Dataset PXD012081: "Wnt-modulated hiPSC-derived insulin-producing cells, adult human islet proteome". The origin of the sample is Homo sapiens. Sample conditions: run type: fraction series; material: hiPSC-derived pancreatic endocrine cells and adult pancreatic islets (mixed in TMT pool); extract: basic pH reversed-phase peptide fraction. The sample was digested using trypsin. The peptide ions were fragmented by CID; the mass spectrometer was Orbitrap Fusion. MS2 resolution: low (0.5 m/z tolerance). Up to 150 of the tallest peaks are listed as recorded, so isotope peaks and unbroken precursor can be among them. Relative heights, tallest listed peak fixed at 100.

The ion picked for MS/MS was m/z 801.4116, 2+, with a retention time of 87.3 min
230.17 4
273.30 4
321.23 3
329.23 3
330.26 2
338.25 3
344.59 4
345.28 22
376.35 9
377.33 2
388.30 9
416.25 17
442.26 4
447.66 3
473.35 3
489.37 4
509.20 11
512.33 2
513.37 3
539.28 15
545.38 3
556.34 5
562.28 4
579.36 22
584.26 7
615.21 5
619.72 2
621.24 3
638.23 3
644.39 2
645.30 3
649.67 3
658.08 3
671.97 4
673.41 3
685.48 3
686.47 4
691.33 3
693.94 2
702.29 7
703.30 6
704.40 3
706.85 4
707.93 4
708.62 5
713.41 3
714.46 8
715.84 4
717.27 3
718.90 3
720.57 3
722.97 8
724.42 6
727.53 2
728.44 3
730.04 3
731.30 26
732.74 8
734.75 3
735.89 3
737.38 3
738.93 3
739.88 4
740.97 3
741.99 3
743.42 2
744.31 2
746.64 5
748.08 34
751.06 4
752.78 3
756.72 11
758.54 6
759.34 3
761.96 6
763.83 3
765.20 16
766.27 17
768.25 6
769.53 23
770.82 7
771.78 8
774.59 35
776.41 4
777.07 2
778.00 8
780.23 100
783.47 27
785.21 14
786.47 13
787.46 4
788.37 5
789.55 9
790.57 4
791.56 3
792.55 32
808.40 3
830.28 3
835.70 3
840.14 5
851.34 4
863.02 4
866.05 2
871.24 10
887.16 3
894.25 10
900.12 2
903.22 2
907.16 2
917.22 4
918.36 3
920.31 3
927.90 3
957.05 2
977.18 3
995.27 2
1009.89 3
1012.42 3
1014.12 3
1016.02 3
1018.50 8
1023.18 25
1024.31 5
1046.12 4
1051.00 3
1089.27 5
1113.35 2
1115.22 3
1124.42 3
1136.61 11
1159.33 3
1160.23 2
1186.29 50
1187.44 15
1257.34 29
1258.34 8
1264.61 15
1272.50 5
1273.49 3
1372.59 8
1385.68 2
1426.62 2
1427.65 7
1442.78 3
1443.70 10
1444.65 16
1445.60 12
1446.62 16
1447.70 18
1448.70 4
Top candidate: (+229.16)-DAPAFYELQYR
P(correct): 99%
Modified residues: a TMT 6/10/11-plex tag on the N-terminus; Chemical formula: C72[13C]4H109N16[15N]O21; Matched intensity: 25%; Protein: A disintegrin and metalloproteinase with thrombospondin motifs 7 (ADAMTS7, Q9UKP4); Position in protein: 77-87
Marked peaks:
| m/z | ion |
|---|---|
| 338.25 | y2 |
| 345.28 | b1 |
| 388.30 | a2 |
| 416.25 | b2 |
| 513.37 | b3 |
| 556.34 | a4 |
| 562.28 | y4-NH3 |
| 579.36 | y4 |
| 584.26 | b4 |
| 691.33 | y5-NH3 |
| 713.41 | b5-H2O |
| 731.30 | b5 |
| 792.55 | precursor-H2O²⁺ |
| 871.24 | y6 |
| 894.25 | b6 |
| 1018.50 | y7 |
| 1136.61 | b8 |
| 1186.29 | y9 |
| 1187.44 | y9 13C |
| 1264.61 | b9 |
| 1427.65 | b10 |